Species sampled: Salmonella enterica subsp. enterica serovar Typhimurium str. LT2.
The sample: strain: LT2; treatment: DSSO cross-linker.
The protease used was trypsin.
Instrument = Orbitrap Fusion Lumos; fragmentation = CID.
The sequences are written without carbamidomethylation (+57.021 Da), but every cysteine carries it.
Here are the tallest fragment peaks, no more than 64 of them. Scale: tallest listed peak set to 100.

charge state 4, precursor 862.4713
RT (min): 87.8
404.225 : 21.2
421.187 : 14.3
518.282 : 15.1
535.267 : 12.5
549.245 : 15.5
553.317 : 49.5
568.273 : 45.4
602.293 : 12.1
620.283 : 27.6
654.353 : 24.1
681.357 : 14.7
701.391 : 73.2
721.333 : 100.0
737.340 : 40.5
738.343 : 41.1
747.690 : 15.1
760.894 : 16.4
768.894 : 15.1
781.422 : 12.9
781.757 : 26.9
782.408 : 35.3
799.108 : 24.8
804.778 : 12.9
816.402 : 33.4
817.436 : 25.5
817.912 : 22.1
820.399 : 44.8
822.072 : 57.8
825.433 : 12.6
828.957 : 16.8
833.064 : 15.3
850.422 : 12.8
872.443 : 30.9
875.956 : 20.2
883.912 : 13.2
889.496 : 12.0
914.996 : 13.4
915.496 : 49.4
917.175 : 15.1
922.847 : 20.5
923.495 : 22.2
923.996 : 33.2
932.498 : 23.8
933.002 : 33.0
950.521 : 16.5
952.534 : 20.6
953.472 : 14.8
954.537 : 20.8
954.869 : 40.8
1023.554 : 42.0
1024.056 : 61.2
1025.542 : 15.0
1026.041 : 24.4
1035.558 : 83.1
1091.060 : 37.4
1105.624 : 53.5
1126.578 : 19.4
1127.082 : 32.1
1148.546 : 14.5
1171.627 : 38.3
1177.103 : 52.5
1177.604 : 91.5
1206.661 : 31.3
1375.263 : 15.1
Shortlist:
1. GTTVIHQQGLPPLSNLELFPQAPLLTLETYR 0.90
Theoretical neutral mass: 3445.8609 Da | Error: -1.4 ppm | Matched intensity: 30% | Bonds covered: 8 of 30 | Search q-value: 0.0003
Explained peaks:
m/z 518.282: b10 2+
m/z 553.317: y9 2+
m/z 568.273: y4
m/z 681.357: y5
m/z 701.391: y12 2+
m/z 782.408: y6
m/z 828.957: b16 2+
m/z 952.534: y16 2+
m/z 1023.554: b19 2+
m/z 1024.056: b19 2+ M+1
m/z 1035.558: b10
m/z 1105.624: y9
m/z 1171.627: b22 2+
m/z 1206.661: y21 2+